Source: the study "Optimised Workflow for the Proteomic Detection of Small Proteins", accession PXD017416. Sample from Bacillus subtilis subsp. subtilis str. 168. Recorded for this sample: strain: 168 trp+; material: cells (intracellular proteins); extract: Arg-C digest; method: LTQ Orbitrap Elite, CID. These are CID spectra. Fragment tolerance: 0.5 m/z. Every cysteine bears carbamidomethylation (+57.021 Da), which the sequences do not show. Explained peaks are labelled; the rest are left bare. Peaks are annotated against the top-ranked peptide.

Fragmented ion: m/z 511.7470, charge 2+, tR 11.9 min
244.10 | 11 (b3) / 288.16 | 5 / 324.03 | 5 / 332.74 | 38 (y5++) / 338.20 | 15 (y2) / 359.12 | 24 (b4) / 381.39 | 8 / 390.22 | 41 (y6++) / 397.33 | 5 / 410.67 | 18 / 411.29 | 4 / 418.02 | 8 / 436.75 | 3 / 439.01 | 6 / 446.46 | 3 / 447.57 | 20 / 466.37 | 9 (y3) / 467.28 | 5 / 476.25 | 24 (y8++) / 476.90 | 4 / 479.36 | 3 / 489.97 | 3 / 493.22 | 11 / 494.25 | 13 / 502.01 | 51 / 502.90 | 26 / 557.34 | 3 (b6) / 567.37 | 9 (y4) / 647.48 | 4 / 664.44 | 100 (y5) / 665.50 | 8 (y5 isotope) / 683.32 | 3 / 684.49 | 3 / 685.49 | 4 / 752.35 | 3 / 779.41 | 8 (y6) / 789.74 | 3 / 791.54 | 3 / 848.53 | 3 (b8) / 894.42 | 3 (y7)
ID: AGDDPTKYR
Posterior probability: 0.99
Mods: none
Calculated monoisotopic mass: 1021.4829 Da
Mass error: -3.3 ppm
Cleavages seen: 8 of 8
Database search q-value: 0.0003
From protein: Pyruvate dehydrogenase E1 component subunit alpha (pdhA, P21881)
Organism: Bacillus subtilis
Measured neutral mass: 1021.479 Da
Order not shown by the fragments: none